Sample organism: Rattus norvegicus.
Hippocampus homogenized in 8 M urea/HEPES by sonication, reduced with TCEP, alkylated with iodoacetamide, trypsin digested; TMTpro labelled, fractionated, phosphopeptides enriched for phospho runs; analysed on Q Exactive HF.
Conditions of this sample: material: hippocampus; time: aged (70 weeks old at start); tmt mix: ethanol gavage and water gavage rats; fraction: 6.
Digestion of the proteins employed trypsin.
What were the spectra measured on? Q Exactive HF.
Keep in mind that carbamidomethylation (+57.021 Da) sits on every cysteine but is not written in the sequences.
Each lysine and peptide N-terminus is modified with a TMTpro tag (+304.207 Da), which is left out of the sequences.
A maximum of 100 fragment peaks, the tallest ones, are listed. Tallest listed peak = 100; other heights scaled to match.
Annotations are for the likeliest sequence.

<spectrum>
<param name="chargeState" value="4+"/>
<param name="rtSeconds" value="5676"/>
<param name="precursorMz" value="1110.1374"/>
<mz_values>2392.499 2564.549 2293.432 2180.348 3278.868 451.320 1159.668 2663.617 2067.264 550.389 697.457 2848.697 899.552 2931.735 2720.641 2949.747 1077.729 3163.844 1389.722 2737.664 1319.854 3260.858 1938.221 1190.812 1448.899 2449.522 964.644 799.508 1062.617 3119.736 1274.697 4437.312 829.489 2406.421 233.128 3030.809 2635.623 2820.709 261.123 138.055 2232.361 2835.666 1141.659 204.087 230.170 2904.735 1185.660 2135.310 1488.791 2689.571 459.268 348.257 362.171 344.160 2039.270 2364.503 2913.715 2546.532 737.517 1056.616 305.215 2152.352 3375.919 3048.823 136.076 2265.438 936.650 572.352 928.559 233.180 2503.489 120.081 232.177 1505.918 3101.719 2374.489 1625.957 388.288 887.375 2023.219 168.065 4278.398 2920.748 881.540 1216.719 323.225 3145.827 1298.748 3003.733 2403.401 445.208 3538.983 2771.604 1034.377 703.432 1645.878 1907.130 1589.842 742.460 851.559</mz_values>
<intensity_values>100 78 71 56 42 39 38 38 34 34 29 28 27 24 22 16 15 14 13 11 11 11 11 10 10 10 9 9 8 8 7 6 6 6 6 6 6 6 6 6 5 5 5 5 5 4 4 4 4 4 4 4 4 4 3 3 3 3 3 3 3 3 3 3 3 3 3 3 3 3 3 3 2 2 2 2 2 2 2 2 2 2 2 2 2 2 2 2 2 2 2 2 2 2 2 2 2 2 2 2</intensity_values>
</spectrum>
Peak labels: 451.320 -> y1 +K; 550.389 -> y2 +V; 697.457 -> y3 +F; 899.552 -> y5 +TT; 1062.617 -> y6 +Y; 1159.668 -> y7 +P; 1274.697 -> y8 +D; 1389.722 -> y9 +D; 1488.791 -> y10 +V; 1589.842 -> y11 +T; 737.517 -> b1 +K; 851.559 -> b2 +N; 964.644 -> b3 +I; 1077.729 -> b4 +I; 1190.812 -> b5 +L; 1319.854 -> b6 +E; 1448.899 -> b7 +E; 1505.918 -> b8 +G; 1938.221 -> b9 +K; 2067.264 -> b10 +E; 2180.348 -> b11 +I; 2293.432 -> b12 +L; 2392.499 -> b13 +V; 2449.522 -> b14 +G; 2564.549 -> b15 +D; 2663.617 -> b16 +V; 2720.641 -> b17 +G; 2848.697 -> b18 +Q; 2949.747 -> b19 +T; 3048.823 -> b20 +V; 3163.844 -> b21 +D; 3278.868 -> b22 +D; 3375.919 -> b23 +P; 3538.983 -> b24 +Y; 881.540 -> y5-H2O; 1141.659 -> y7-H2O; 2374.489 -> b13-H2O; 2546.532 -> b15-H2O; 2931.735 -> b19-H2O; 3030.809 -> b20-H2O; 3145.827 -> b21-H2O; 3260.858 -> b22-H2O; 936.650 -> a3; 2039.270 -> a10; 2152.352 -> a11; 2265.438 -> a12; 2364.503 -> a13; 2635.623 -> a16; 2820.709 -> a18; 233.128 -> internal-PY-CO; 261.123 -> internal-PY; 344.160 -> internal-PYT-H2O; 362.171 -> internal-PYT; 120.081 -> Imm-F; 136.076 -> Imm-Y; 305.215 -> whole tag
Shortlist:
1. KNIILEEGKEILVGDVGQTVDDPYTTFVK [99%]
Modified residues: only the fixed ones; Formula: C177[13C]28H334N38[15N]8O60; Monoisotopic mass: 4436.5201 Da; Precursor error: +0.1 ppm; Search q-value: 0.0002; Measured neutral mass: 4436.520 Da; Order taken from the database: none